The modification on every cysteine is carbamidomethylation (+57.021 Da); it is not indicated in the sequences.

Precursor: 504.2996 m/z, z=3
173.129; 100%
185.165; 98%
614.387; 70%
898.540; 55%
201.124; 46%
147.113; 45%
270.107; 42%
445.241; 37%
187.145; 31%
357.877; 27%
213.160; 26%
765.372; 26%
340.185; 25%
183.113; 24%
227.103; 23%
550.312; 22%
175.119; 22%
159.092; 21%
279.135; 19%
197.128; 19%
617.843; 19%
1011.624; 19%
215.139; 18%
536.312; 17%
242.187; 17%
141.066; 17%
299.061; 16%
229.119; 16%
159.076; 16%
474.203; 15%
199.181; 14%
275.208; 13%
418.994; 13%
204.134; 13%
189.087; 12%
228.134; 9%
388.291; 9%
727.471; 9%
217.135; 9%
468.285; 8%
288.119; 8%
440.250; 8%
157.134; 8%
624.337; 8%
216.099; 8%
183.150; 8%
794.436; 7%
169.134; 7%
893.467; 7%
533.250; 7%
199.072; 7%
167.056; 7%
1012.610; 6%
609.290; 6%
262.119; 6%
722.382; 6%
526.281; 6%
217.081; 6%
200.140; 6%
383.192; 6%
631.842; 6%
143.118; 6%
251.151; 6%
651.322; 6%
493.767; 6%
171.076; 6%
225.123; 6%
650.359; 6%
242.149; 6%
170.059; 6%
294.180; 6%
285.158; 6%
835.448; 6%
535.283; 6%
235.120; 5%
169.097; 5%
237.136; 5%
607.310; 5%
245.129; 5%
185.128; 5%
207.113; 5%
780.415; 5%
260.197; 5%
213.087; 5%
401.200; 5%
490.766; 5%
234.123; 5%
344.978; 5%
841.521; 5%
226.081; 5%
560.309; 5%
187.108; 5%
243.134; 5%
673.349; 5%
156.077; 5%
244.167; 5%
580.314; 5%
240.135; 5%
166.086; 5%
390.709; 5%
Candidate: VIASELGNLPELKK (prob. 99%)
Modified residues: none | Calculated monoisotopic mass: 1509.8766 Da | Backbone bonds with an ion: 9 of 13 | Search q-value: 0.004
Interpreted peaks: 147.113 y(1) | 185.165 a(2) | 213.160 b(2) | 270.107 internal ASE-18 | 275.208 y(2) | 285.158 internal LGN | 288.119 internal ASE | 340.185 internal LPE | 388.291 y(3) | 401.200 internal IASE | 468.285 internal PELK | 614.387 y(5) | 727.471 y(6) | 841.521 y(7) | 898.540 y(8) | 1011.624 y(9)

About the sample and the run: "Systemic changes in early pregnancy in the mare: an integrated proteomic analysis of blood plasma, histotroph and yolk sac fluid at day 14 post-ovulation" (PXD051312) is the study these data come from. Species sampled: Equus caballus. Plasma lysed in Na2CO3 with inhibitors, sonicated, urea/thiourea denatured, reduced (DTT), alkylated (iodoacetamide), Lys-C/trypsin digested, lipids precipitated with formic acid, desalted; processed in batches of 12; LC-MS/MS on Orbitrap (Exactive Plus / Exploris 480). The protein sample was treated with trypsin for digestion. The technique used to fragment the peptides was HCD.